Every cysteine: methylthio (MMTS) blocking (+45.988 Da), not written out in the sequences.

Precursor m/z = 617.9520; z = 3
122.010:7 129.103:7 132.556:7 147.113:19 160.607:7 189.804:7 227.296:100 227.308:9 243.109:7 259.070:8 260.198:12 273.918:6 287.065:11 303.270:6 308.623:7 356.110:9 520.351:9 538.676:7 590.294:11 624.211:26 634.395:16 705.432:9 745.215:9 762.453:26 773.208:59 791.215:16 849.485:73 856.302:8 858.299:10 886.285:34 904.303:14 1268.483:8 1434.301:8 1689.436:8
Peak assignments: 147.113 y1, 260.198 y2, 520.351 y4, 634.395 y5, 705.432 y6, 762.453 y7, 849.485 y8, 791.215 b6, 904.303 b7, 129.103 y1-H2O, 356.110 b3-H2O, 624.211 b5-H2O, 773.208 b6-H2O, 886.285 b7-H2O, 243.109 internal GAN, 259.070 internal HC-CO, 287.065 internal HC
Best candidate: EDEMHCLVSGANFLLK - almost certain, 99%
Mods: only the fixed ones; Theoretical neutral mass: 1850.8365 Da; Mass error: -1.3 ppm; Matched intensity: 61%; Backbone bonds with an ion: 9 of 15; Order taken from the database: E1-C6, F13-L14

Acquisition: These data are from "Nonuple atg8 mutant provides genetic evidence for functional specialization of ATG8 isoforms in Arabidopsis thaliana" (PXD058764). The sample derives from Arabidopsis thaliana. Conditions of this sample: strain: Col-0; material: seedlings, 7-day-old; extract: streptavidin pull-down of biotinylated proteins, on-bead trypsin digest. Enzymatic digestion was performed using trypsin. These are HCD spectra acquired on Orbitrap Exploris 480.